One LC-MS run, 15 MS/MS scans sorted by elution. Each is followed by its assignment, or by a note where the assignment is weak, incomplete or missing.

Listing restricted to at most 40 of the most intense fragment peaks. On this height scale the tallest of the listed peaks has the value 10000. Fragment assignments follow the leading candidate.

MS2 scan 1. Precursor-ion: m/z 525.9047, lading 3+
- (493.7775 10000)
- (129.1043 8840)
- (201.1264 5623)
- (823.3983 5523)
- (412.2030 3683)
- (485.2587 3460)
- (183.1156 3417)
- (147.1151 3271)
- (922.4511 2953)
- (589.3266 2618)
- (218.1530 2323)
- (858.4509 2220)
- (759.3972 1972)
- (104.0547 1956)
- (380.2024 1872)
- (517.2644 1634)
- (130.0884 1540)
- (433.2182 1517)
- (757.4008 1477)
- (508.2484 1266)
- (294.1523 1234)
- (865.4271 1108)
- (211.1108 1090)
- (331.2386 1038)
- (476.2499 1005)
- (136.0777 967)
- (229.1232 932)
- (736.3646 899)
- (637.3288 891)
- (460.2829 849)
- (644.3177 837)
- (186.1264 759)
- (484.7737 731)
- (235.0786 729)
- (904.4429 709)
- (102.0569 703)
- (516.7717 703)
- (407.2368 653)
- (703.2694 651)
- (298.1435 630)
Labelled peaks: 104.05 [M immonium], 136.08 [Y immonium]
Peptide call: MGEGNYSLAGHHM[Oxidation]R 40% / M[Oxidation]GEGNYSLAGHHMR 20% / another sequence or form 40%

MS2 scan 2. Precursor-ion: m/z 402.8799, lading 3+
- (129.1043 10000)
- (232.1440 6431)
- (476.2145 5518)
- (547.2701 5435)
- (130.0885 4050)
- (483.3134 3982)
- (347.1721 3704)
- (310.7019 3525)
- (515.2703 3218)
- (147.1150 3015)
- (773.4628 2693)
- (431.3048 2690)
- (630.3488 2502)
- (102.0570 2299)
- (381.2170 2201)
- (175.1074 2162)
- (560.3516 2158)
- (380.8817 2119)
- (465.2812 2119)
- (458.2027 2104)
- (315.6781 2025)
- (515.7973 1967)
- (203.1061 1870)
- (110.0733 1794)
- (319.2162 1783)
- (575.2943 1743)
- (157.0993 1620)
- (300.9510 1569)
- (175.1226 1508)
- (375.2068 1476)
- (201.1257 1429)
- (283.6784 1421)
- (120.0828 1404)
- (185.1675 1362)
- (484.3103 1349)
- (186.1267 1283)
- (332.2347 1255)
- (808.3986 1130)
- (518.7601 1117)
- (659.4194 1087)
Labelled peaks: 147.12 [y1+], 808.40 [y7+], 518.76 [y9++], 547.27 [y10++], 130.09 [y1-NH3+], 347.17 [y3-H2O+], 381.22 [b4-H2O+]
Peptide call: LGDIDKEAAM[Oxidation]K 90%
Mods: oxidation on M10; Molecular formula: C50H87N13O19S; Monoisotopic mass: 1205.5962 Da; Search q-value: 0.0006; Residues the ladder does not order: D3-I4, D5-M10

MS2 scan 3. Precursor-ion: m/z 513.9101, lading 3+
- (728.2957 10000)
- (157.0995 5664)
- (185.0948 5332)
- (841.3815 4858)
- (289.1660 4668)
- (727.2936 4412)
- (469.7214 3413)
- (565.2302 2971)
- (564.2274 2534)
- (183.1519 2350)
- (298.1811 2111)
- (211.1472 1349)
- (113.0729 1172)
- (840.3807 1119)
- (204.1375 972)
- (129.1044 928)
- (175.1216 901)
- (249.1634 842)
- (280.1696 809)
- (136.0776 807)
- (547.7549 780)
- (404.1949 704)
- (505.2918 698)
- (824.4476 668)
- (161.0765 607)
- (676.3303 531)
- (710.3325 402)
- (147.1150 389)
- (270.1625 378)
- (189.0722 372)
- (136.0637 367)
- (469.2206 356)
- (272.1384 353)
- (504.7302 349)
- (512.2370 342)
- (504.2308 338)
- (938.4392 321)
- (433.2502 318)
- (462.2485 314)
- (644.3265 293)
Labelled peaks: 175.12 [y1+], 512.24 [y9++], 547.75 [y10++], 676.33 [y13++], 189.07 [b2+], 272.14 [y2-H2O+], 644.33 [y13-CH4SO++], 161.08 [a2+]
Peptide call: GMGSLAAM[Oxidation]ENGSKDR 90%
Mods: oxidation on M8; Molecular formula: C59H102N20O24S2; Monoisotopic mass: 1538.6817 Da; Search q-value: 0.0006; Taxon: Brochothrix thermosphacta; Residues the ladder does not order: G1-M2, G3-L5, A7-D14
Probably co-isolated: SPIYC[Carbamidomethyl]DNR (2+), giving 185.09 [b2+], 289.17 [y2+], 298.18 [b3+], 404.19 [y3+], 564.23 [y4+], 727.29 [y5+], 840.38 [y6+]

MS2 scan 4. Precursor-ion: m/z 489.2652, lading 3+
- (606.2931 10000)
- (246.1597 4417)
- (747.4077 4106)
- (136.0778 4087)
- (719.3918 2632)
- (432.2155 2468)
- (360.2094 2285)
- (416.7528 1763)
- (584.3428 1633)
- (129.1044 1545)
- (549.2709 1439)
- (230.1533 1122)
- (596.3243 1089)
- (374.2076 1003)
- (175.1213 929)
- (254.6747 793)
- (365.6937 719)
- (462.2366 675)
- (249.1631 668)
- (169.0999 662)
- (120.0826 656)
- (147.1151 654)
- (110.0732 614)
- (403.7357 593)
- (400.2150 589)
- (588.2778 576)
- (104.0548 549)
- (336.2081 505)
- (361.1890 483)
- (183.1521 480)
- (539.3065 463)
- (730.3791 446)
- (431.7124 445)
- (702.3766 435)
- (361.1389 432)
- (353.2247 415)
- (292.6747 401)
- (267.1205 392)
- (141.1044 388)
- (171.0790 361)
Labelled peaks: 175.12 [y1+], 246.16 [y2+], 361.19 [y3+], 462.24 [y4+], 549.27 [y5+], 606.29 [y6+], 584.34 [b5+], 292.67 [b5++], 747.41 [b6+], 374.21 [b6++], 588.28 [y6-H2O+], 730.38 [b6-NH3+], 365.69 [b6-NH3++], 141.10 [int. PA-CO], 169.10 [int. PA], 361.14 [int. GSTD], 104.05 [M immonium], 136.08 [Y immonium]
Peptide call: KRPAMYIGSTDAR 99%
Mods: none; Molecular formula: C62H104N20O19S; Monoisotopic mass: 1464.7507 Da; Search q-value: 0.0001; Taxon: Brochothrix thermosphacta; Residues the ladder does not order: K1-M5

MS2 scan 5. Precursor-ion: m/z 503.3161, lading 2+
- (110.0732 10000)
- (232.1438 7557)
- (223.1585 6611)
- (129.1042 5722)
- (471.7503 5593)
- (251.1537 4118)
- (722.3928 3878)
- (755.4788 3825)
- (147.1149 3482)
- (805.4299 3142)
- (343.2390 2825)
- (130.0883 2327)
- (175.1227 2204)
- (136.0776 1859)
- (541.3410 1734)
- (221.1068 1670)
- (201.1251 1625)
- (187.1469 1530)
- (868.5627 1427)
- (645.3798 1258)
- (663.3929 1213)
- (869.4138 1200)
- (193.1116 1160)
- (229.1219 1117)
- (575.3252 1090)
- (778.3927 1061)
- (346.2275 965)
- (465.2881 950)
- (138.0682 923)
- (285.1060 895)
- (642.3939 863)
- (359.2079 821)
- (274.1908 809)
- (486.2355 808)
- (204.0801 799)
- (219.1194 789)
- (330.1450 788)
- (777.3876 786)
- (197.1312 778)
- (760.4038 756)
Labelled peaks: 147.11 [y1+], 343.24 [y3+], 541.34 [y5+], 642.39 [y6+], 755.48 [y7+], 868.56 [y8+], 251.15 [b2+], 465.29 [b4+], 663.39 [b6+], 129.10 [y1-H2O+], 130.09 [y1-NH3+], 346.23 [b3-H2O+], 645.38 [b6-H2O+], 223.16 [a2+], 197.13 [int. PV], 110.07 [H immonium]
Peptide call: HILTPTPVK 99%
Mods: none; Molecular formula: C47H80N12O12; Monoisotopic mass: 1004.6019 Da; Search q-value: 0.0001; Taxon: Brochothrix thermosphacta; Residues the ladder does not order: P5-T6, P7-V8

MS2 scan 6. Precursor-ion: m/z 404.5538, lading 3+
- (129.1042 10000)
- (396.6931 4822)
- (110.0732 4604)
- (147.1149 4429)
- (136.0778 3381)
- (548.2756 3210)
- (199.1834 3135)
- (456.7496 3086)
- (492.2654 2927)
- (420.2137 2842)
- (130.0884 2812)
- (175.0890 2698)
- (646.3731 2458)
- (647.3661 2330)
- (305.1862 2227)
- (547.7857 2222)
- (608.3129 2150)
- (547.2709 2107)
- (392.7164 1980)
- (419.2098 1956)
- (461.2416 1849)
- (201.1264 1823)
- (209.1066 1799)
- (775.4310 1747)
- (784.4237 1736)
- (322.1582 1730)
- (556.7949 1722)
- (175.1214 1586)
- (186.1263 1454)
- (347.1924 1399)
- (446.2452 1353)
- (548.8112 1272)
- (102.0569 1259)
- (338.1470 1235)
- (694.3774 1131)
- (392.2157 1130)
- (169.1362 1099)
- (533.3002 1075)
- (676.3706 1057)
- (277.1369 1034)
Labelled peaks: 147.11 [y1+], 305.19 [y3+], 420.21 [y4+], 533.30 [y5+], 775.43 [y7+], 456.75 [y8++], 492.27 [y9++], 556.79 [y10++], 129.10 [y1-H2O+], 130.09 [y1-NH3+], 547.79 [y10-H2O++], 548.28 [y10-NH3++], 419.21 [b4-H2O+], 201.13 [a2+], 102.06 [E immonium], 110.07 [H immonium]
Peptide call: VEAHELIDSAK 99%
Mods: none; Molecular formula: C52H86N14O19; Monoisotopic mass: 1210.6194 Da; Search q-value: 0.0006; Taxon: Brochothrix thermosphacta; Residues the ladder does not order: E5-L6, S9-A10

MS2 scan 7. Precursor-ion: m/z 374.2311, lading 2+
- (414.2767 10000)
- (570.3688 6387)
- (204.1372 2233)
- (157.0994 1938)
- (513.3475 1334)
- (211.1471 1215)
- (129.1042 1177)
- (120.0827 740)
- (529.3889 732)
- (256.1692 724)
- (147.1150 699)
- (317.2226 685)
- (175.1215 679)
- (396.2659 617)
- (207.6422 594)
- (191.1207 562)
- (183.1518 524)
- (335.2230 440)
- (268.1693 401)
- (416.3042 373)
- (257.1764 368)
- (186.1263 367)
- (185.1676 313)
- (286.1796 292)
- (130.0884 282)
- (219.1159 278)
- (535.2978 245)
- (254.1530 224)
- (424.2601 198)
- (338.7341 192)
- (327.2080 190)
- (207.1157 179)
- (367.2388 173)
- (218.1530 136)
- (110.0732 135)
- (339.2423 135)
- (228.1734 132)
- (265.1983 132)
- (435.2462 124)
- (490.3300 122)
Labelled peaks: 147.12 [y1+], 317.22 [y3+], 535.30 [y5+], 130.09 [y1-NH3+], 185.17 [a2+]
Peptide call: LVMSAVK 85% / another sequence or form 15%
Mods: none; Molecular formula: C33H62N8O9S; Monoisotopic mass: 746.4360 Da; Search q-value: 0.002; Residues the ladder does not order: L1-V2, M3-S4, A5-V6

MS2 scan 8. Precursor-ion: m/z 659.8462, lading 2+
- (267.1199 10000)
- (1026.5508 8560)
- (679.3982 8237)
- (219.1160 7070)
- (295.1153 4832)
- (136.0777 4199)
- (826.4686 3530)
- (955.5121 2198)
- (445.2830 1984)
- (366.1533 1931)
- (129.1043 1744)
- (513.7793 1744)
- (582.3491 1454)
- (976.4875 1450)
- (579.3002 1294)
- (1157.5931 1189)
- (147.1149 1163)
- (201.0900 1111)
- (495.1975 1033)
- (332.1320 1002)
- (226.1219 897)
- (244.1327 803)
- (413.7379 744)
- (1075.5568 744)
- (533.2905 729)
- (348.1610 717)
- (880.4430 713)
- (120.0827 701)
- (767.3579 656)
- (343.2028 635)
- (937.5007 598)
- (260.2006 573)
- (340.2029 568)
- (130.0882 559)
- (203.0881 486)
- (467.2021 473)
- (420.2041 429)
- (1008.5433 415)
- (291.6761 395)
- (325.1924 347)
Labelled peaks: 147.11 [y1+], 976.49 [y8+], 1075.56 [y9+], 244.13 [b2+], 343.20 [b3+], 129.10 [y1-H2O+], 130.09 [y1-NH3+], 226.12 [b2-H2O+], 325.19 [b3-H2O+]
Peptide call: DKVTLENWGEK 90%
Mods: none; Molecular formula: C58H91N15O20; Monoisotopic mass: 1317.6565 Da; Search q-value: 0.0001; Residues the ladder does not order: D1-K2, T4-E10
Probably co-isolated: YMAEFPHGQLK (2+), giving 260.20 [y2+], 295.12 [b2+], 366.15 [b3+], 445.28 [y4+], 495.20 [b4+], 679.40 [y6+], 826.47 [y7+], 955.51 [y8+], 1026.55 [y9+], 1157.59 [y10+]

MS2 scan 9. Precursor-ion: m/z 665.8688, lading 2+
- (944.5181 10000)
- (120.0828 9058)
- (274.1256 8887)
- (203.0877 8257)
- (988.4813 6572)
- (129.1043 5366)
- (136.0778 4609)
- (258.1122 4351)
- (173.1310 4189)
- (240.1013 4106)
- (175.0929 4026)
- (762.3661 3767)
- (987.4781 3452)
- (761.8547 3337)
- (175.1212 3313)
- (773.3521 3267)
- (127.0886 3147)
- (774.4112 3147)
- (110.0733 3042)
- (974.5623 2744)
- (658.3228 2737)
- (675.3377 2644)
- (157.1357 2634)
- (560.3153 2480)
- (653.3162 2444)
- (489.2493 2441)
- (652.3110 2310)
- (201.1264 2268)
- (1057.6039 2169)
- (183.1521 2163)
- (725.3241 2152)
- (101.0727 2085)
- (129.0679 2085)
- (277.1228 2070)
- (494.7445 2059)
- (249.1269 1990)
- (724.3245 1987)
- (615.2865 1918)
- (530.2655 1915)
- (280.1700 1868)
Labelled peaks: 560.32 [y5+], 675.34 [y6+], 774.41 [y7+], 944.52 [y9+], 1057.60 [y10+], 203.09 [b2+], 274.13 [b3+], 129.10 [y1-H2O+], 175.09 [a2+]
Peptide call: AMAIGLVDGNEIK 90%
Mods: none; Molecular formula: C57H99N15O19S; Monoisotopic mass: 1329.6962 Da; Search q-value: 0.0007; Taxon: Brochothrix thermosphacta; Residues the ladder does not order: A1-M2, G5-L6, G9-K13

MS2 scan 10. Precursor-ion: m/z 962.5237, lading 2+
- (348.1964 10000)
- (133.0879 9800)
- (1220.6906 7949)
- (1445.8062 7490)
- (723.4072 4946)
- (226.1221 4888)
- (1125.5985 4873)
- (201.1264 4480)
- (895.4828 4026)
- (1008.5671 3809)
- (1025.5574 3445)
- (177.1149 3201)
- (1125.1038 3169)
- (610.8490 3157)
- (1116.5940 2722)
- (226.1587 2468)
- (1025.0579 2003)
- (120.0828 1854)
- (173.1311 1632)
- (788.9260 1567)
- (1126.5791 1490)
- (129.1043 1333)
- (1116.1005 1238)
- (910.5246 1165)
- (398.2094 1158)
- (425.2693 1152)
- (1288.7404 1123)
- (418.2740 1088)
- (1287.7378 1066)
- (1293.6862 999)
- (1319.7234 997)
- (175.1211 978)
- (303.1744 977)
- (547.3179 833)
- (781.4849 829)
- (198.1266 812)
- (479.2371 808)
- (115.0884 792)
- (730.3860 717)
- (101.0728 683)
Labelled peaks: 175.12 [y1+], 425.27 [y3+], 781.48 [y7+], 910.52 [y8+], 1220.69 [y11+], 610.85 [y11++], 1445.81 [y13+], 723.41 [y13++], 788.93 [y14++], 201.13 [b2+], 348.20 [b3+], 479.24 [b4+], 173.13 [a2+], 198.13 [int. PQ-CO], 226.12 [int. PQ], 101.07 [Q immonium], 120.08 [F immonium]
Peptide call: TVFMPQPNVESAVVHLR 90%
Mods: none; Molecular formula: C86H138N24O24S; Monoisotopic mass: 1923.0037 Da; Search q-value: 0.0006; Residues the ladder does not order: T1-V2, P5-Q6, P7-V9, S11-V14, H15-L16

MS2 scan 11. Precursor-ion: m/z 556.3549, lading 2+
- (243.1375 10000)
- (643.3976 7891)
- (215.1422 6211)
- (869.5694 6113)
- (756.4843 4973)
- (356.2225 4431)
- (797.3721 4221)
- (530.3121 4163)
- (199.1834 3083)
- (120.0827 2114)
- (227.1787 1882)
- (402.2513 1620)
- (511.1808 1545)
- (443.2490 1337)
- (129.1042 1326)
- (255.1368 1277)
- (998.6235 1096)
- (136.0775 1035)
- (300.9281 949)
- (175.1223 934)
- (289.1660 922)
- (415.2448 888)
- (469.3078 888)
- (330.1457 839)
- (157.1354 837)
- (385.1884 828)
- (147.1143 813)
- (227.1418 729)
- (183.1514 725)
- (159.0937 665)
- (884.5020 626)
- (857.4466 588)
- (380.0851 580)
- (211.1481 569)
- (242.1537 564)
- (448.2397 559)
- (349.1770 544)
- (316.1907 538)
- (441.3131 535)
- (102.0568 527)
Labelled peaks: 175.12 [y1+], 289.17 [y2+], 402.25 [y3+], 530.31 [y4+], 643.40 [y5+], 756.48 [y6+], 869.57 [y7+], 243.14 [b2+], 356.22 [b3+], 469.31 [b4+], 215.14 [a2+], 441.31 [a4+], 199.18 [int. LL-CO], 227.18 [int. LL], 242.15 [int. LQ], 102.06 [E immonium]
Peptide call: LELLLQLNR 99%
Mods: none; Molecular formula: C50H90N14O14; Monoisotopic mass: 1110.6761 Da; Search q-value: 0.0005; Residues the ladder does not order: L1-E2

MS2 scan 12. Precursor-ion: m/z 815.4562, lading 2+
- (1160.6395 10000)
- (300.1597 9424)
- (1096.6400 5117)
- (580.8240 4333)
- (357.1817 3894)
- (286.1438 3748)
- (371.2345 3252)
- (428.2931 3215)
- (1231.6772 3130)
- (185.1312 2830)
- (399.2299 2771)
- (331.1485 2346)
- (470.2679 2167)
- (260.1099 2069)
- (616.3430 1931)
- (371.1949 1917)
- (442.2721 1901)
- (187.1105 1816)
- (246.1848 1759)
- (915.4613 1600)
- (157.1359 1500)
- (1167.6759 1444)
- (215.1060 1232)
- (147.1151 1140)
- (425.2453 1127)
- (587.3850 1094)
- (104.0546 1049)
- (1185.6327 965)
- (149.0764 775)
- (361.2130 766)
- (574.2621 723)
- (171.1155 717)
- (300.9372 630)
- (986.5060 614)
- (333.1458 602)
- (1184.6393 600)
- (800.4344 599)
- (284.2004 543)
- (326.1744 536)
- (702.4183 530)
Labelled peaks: 147.12 [y1+], 246.18 [y2+], 361.21 [y3+], 587.39 [y5+], 702.42 [y6+], 1160.64 [y10+], 580.82 [y10++], 1231.68 [y11+], 616.34 [y11++], 185.13 [b2+], 300.16 [b3+], 399.23 [b4+], 470.27 [b5+], 1096.64 [y10-CH4SO+], 1167.68 [y11-CH4SO+], 157.14 [a2+], 371.23 [a4+], 442.27 [a5+], 171.12 [int. VA], 187.11 [int. DV-CO], 215.11 [int. DV], 286.14 [int. ADV], 357.18 [int. ADVA], 574.26 [int. PTM[Oxidation]LD], 104.05 [M immonium]
Peptide call: LADVAPTM[Oxidation]LDLLDVK 99%
Mods: oxidation on M8; Molecular formula: C72H124N16O24S; Monoisotopic mass: 1628.8695 Da; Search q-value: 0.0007; Residues the ladder does not order: L1-A2, P6-L9

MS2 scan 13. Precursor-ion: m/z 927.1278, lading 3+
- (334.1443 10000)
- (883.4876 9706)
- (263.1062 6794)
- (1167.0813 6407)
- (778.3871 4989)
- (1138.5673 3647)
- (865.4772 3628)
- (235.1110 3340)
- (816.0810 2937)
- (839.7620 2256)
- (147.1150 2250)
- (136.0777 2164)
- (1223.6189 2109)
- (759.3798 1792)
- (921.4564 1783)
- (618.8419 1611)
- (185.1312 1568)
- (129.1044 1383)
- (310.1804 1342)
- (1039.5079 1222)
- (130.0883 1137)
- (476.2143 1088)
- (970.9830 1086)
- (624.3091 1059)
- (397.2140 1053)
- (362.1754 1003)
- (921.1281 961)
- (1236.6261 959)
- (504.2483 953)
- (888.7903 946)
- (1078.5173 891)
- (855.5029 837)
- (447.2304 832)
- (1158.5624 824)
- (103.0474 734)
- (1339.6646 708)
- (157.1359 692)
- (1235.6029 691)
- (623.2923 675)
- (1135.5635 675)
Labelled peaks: 147.12 [y1+], 310.18 [y2+], 397.21 [y3+], 618.84 [y10++], 970.98 [y16++], 1039.51 [y17++], 1138.57 [y19++], 1167.08 [y20++], 1223.62 [y21++], 816.08 [y21+++], 839.76 [y22+++], 263.11 [b2+], 334.14 [b3+], 447.23 [b4+], 504.25 [b5+], 1078.52 [b19++], 1235.60 [b22++], 129.10 [y1-H2O+], 130.09 [y1-NH3+], 1158.56 [y20-NH3++], 235.11 [a2+], 921.13 [precursor-H2O+++], 921.46 [precursor-NH3+++], 157.14 [int. AL-CO], 185.13 [int. AL], 136.08 [Y immonium]
Peptide call: DFALGPTHEEMVTDLLRDDINSYK 90%
Mods: none; Molecular formula: C121H187N31O42S; Monoisotopic mass: 2778.3171 Da; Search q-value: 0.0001; Taxon: Brochothrix thermosphacta; Residues the ladder does not order: D1-F2, P6-T7, E9-D14, L15-D19, I20-N21

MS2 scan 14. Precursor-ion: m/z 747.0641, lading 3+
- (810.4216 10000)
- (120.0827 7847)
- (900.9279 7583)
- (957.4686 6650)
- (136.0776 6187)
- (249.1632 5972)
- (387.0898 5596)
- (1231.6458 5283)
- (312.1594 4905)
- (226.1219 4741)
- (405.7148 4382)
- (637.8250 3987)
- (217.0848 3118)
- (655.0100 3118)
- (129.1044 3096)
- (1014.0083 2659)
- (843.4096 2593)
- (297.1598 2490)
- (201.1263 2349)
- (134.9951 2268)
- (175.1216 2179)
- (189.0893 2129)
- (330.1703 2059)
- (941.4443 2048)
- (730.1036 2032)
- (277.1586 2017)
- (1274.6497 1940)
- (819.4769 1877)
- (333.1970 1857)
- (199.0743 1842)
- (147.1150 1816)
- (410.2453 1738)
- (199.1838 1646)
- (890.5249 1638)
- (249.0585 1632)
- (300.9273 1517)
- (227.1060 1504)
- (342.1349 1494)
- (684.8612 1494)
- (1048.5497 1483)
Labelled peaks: 147.12 [y1+], 810.42 [y7+], 405.71 [y7++], 277.16 [b2+], 249.16 [a2+], 136.08 [Y immonium]
Peptide call: YLPQALTWEDVIPHVENSK 60% / another sequence or form 40%

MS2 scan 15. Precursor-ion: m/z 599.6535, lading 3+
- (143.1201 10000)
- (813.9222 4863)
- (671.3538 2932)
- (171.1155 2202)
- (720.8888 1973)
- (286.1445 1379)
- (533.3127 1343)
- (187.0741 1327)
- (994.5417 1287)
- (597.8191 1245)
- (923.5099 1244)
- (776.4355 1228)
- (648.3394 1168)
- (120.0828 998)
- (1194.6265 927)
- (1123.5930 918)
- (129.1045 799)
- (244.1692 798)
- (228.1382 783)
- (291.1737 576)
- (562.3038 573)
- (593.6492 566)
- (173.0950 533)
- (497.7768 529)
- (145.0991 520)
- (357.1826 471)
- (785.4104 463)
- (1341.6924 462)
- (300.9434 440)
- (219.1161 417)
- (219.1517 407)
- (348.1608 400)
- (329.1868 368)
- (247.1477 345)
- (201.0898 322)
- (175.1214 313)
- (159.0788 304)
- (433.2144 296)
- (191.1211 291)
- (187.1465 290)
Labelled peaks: 175.12 [y1+], 533.31 [y5+], 648.34 [y6+], 776.44 [y7+], 923.51 [y8+], 994.54 [y9+], 497.78 [y9++], 1123.59 [y10+], 562.30 [y10++], 1194.63 [y11+], 597.82 [y11++], 1341.69 [y12+], 671.35 [y12++], 720.89 [y13++], 785.41 [y14++], 813.92 [y15++], 171.12 [b2+], 228.14 [b3+], 357.18 [b4+], 143.12 [a2+], 329.19 [a4+], 593.65 [precursor-H2O+++], 159.08 [int. GE-CO], 173.10 [int. AE-CO], 187.07 [int. GE], 191.12 [int. FA-CO], 201.09 [int. AE], 219.12 [int. FA], 219.15 [int. VF-CO], 247.15 [int. VF], 286.14 [int. GEV], 348.16 [int. FAE], 433.21 [int. GEVF], 120.08 [F immonium]
Peptide call: GIGEVFAEAFKDSGITR 99%
Mods: none; Molecular formula: C80H125N21O26; Monoisotopic mass: 1795.9105 Da; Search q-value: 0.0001; Taxon: Brochothrix thermosphacta; Residues the ladder does not order: G1-I2, S13-T16

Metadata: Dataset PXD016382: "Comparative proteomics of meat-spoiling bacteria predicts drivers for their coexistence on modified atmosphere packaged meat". Sample details: material: bacterial cells; medium: meat simulation medium; time: exponential growth phase. Protein cleavage by trypsin. Spectra from Q Exactive HF-X, fragmentation method HCD.